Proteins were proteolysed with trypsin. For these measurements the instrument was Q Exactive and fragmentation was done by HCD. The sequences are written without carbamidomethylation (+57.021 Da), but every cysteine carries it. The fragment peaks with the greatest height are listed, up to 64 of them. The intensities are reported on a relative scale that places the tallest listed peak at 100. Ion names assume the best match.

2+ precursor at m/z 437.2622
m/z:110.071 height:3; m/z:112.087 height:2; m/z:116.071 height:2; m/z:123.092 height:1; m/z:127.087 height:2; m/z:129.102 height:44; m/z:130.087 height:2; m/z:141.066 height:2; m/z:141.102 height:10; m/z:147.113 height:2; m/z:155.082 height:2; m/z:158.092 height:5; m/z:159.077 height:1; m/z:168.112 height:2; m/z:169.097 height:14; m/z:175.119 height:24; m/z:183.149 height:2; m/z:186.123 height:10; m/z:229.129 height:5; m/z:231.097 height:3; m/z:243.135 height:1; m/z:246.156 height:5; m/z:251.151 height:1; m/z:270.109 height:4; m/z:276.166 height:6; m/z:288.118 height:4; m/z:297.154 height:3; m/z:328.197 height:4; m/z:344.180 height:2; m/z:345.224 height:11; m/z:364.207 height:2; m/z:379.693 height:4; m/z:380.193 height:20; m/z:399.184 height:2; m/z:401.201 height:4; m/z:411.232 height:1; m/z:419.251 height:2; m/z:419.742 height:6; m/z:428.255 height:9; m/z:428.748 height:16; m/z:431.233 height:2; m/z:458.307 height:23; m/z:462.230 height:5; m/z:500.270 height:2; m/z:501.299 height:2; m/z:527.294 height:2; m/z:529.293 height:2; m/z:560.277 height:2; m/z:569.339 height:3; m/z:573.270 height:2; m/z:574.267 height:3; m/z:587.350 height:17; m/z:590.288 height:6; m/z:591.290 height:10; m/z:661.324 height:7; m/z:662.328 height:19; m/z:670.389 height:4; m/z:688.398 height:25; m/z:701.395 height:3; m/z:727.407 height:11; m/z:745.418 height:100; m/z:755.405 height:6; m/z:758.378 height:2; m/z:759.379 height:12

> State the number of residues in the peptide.
It has 8 residues.

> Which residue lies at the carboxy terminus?
Arginine, i.e. R.

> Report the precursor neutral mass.
Mass (neutral) 872.510 Da, computed as (m/z − 1.00728) × 2.

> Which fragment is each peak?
{"112.087": "imm. R-NH3", "141.066": "int GT-H2O", "158.092": "y1-NH3", "159.077": "int GT", "168.112": "b2-H2O", "169.097": "b2-NH3", "175.119": "y1", "186.123": "b2", "229.129": "y2-NH3", "231.097": "int TE", "243.135": "int EI", "246.156": "y2", "270.109": "int GTE-H2O", "288.118": "int GTE", "328.197": "y3-NH3", "344.180": "int TEI", "345.224": "y3", "364.207": "y7-H2O 2+", "399.184": "b4-NH3", "401.201": "int GTEI", "428.255": "precursor-H2O 2+", "428.748": "precursor-NH3 2+", "458.307": "y4", "501.299": "a5", "529.293": "b5", "569.339": "y5-H2O", "587.350": "y5", "670.389": "y6-H2O", "688.398": "y6", "727.407": "y7-H2O", "745.418": "y7"}

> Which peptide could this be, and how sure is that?
  KGTEIVAR [99%]

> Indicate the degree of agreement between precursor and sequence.
Theoretical m/z = 437.2613, thus error = +2.2 ppm.